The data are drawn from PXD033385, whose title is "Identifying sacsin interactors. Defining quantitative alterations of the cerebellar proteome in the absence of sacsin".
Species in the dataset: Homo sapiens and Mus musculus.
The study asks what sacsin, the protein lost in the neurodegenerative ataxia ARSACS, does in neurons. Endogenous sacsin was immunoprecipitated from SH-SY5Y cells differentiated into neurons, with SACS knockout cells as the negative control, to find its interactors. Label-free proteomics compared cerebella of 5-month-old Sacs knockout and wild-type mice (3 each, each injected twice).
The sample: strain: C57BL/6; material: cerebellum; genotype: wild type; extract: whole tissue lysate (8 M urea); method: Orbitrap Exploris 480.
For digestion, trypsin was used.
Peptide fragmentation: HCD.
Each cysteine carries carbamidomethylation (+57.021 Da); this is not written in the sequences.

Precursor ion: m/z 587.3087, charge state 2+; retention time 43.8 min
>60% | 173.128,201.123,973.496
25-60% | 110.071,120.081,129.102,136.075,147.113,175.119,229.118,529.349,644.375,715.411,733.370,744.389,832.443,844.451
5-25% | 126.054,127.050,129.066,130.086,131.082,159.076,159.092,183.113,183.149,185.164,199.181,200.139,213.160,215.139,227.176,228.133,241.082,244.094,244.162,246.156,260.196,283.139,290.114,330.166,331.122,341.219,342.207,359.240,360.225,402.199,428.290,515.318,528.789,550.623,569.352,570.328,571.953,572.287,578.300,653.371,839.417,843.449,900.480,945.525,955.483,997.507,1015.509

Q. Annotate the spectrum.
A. 175.119 = y1 +R, 246.156 = y2 +A, 359.240 = y3 +L, 529.349 = y5 +GL, 644.375 = y6 +D, 715.411 = y7 +A, 844.451 = y8 +E, 973.496 = y9 +E, 201.123 = b2 +SL, 330.166 = b3 +E, 955.483 = y9-H2O, 183.113 = b2-H2O, 173.128 = a2, 578.300 = precursor-H2O++, 244.094 = int(ADG)

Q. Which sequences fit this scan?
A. SLEEADGLLAR
Chance of being right: 99%

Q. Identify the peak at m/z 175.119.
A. The ion observed at m/z 175.119 is y1. It represents the last residue (R), charge 1+.

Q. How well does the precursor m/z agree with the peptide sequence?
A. The error is -0.7 ppm relative to the theoretical m/z of 587.3091.

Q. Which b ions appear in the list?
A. b2 and b3.

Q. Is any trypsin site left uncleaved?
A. No.